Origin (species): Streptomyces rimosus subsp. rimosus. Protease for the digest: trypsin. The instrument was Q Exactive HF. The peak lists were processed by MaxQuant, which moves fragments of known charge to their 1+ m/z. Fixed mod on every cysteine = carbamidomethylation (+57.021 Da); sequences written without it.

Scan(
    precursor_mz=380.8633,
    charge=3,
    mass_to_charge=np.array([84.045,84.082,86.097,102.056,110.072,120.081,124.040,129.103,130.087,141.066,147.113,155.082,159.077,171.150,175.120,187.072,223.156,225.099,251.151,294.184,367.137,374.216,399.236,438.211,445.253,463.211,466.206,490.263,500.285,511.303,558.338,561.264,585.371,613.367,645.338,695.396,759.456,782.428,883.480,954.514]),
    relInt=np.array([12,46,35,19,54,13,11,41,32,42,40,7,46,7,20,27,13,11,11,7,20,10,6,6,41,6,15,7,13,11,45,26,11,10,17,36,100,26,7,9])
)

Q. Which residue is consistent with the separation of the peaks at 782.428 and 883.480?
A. Gap of 101.052 observed, consistent with residue mass 101.048 for threonine (T).

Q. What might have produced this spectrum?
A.
  GEATSHLAAQR | 99%

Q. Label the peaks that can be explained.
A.
175.12  y_1
374.22  y_3
445.25  y_4
558.34  y_5
695.40  y_6
782.43  y_7
883.48  y_8
954.51  y_9
187.07  b_2
159.08  a_2
84.05  immonium E-H2O
86.10  immonium L/I
102.06  immonium E
110.07  immonium H

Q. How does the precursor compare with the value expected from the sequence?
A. The m/z calculates to 380.8634, so the error is -0.2 ppm.

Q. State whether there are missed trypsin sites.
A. None present.